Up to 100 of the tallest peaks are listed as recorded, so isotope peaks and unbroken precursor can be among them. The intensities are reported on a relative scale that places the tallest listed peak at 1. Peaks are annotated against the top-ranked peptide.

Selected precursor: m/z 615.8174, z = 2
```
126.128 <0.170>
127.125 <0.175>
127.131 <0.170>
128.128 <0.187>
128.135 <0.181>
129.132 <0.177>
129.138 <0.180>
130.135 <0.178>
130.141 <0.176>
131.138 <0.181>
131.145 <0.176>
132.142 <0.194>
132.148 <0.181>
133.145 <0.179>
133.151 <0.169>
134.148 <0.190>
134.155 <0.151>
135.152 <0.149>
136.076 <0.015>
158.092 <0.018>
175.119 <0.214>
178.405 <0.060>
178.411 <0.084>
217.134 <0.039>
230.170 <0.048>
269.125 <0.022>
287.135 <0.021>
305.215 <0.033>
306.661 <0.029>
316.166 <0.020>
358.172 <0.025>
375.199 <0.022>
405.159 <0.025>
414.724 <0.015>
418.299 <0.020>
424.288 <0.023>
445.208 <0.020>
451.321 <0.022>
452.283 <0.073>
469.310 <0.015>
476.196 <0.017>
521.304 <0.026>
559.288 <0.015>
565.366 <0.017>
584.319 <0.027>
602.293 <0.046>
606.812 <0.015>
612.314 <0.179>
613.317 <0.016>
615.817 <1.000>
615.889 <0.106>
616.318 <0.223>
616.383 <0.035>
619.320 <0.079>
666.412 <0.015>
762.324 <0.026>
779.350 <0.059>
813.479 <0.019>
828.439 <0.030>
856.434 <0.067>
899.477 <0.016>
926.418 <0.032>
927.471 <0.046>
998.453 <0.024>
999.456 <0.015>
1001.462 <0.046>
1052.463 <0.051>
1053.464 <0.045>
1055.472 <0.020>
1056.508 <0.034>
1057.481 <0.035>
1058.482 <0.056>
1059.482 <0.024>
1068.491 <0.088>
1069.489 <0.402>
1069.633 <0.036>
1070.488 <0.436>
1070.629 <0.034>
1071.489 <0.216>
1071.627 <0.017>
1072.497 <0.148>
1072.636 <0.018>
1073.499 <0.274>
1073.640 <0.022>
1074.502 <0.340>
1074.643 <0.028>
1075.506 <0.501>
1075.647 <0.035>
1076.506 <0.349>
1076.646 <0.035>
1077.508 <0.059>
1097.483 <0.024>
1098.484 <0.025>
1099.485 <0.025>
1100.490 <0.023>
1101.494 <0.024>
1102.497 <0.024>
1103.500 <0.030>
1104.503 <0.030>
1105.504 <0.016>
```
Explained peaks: {"175.119": "y1", "375.199": "y3", "619.320": "y5", "779.350": "y6", "452.283": "b1", "612.314": "b2", "856.434": "b4", "927.471": "b5", "1056.508": "b6", "158.092": "y1-NH3", "287.135": "y2-NH3", "358.172": "y3-NH3", "602.293": "y5-NH3", "762.324": "y6-NH3", "424.288": "a1", "584.319": "a2", "828.439": "a4", "899.477": "a5", "606.812": "precursor-H2O++", "615.817": "precursor++", "316.166": "internal-PFA", "405.159": "internal-C(cam)PF", "445.208": "internal-PFAE", "476.196": "internal-C(cam)PFA", "305.215": "cleaved tag", "126.128": "reporter ion", "127.125": "reporter ion", "127.131": "reporter ion", "128.128": "reporter ion", "128.135": "reporter ion", "129.132": "reporter ion", "129.138": "reporter ion", "130.135": "reporter ion", "130.141": "reporter ion", "131.138": "reporter ion", "131.145": "reporter ion", "132.142": "reporter ion", "132.148": "reporter ion", "133.145": "reporter ion", "133.151": "reporter ion", "134.148": "reporter ion", "134.155": "reporter ion", "135.152": "reporter ion", "613.317": "b2 13C", "616.318": "precursor++ 13C"}
Proposed sequence: (tmtpro)-FC(cam)PFAER
Conf.: 0.98
Could also be: none
Calculated monoisotopic mass: 1229.6188 Da; Mass error: +1.2 ppm; Matched intensity: 57%; Backbone bonds with an ion: 5 of 6; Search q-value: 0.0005; From protein: Glutathione S-transferase omega-1 (GSTO1, P78417); Protein positions: 31-37; Stretches of unproven order: P3-F4

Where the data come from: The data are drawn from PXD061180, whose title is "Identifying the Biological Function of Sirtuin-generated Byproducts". Species sampled: Homo sapiens. The sample: strain: HCT116; material: cell lysate; extract: soluble fraction after 48-58 °C heat gradient; multiplexed treatments: water control, O-acetyl-ADP-ribose, ADP-ribose, nicotinamide, NAD, AMP (1 mM each). Digestion of the proteins employed trypsin. Spectra were recorded on Orbitrap Fusion Lumos using HCD fragmentation.